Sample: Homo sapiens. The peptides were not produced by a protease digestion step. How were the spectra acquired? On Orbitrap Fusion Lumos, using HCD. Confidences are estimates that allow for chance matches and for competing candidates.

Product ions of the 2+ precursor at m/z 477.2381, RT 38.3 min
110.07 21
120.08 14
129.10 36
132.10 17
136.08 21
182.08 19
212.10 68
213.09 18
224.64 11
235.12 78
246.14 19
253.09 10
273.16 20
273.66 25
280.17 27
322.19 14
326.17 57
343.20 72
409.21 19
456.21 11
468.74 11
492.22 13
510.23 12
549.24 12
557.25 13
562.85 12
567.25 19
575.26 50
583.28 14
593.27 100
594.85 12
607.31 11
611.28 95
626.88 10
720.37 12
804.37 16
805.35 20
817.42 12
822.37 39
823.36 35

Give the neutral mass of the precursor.
952.462 Da, from (m/z − 1.00728) × 2.

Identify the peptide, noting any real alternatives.
#1 HPSSTTPNL	0.99

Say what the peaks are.
mz,ion
132.10,y1
246.14,y2
343.20,y3
235.12,b2
510.23,b5
611.28,b6
822.37,b8
326.17,y3-NH3
492.22,b5-H2O
593.27,b6-H2O
804.37,b8-H2O
805.35,b8-NH3
583.28,a6
212.10,int. PN
110.07,immonium H

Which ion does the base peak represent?
m/z 593.27 is due to b6-H2O, that is, the first 6 residues (HPSSTT), charge 1+ after loss of water.

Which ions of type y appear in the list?
y1, y2 and y3.